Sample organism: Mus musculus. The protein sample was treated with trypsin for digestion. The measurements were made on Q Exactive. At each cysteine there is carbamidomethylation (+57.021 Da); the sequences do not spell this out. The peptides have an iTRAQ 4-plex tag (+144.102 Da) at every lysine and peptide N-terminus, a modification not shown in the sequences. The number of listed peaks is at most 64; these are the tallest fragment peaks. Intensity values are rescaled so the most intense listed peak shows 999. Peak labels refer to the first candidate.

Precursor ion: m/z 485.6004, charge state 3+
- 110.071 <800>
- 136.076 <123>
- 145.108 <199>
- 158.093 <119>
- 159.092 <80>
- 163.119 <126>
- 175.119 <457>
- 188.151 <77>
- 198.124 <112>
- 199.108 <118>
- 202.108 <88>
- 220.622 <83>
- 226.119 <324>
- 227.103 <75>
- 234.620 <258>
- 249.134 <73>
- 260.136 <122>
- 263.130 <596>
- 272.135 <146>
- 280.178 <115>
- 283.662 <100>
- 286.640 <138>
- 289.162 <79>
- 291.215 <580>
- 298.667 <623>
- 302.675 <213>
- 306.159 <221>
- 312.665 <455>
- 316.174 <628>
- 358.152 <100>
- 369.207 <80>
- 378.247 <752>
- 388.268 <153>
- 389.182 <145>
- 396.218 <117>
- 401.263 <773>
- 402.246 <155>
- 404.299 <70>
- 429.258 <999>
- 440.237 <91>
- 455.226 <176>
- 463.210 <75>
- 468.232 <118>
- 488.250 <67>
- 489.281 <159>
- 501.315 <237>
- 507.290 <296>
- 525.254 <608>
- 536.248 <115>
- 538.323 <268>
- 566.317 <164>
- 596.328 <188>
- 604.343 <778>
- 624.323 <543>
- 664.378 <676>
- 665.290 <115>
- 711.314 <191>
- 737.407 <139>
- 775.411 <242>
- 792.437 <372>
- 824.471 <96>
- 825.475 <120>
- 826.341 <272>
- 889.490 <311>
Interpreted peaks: 175.119 = y_1 +R, 289.162 = y_2 +N, 402.246 = y_3 +I, 501.315 = y_4 +V, 664.378 = y_5 +Y, 792.437 = y_6 +Q, 889.490 = y_7 +P, 316.174 = b_3 +GGG, 429.258 = b_4 +L, 566.317 = b_5 +H, 283.662 = b_5++, 396.218 = b_7++ +PQ, 158.093 = y_1-NH3, 272.135 = y_2-NH3, 775.411 = y_6-NH3, 401.263 = a_4, 538.323 = a_5, 389.182 = internal PQY, 488.250 = internal PQYV, 110.071 = imm(H), 136.076 = imm(Y), 145.108 = intact tag
Sequence: GGGLHPQYVINR [probable]
Modified residues: only the fixed ones
Calculated monoisotopic mass: 1453.7912 Da
Bond coverage: 9 of 11
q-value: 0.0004
Organism: Mus musculus
Neutral mass: 1453.779 Da
Specificity: one end was not made by the enzyme
Residues the ladder does not order: G1-G3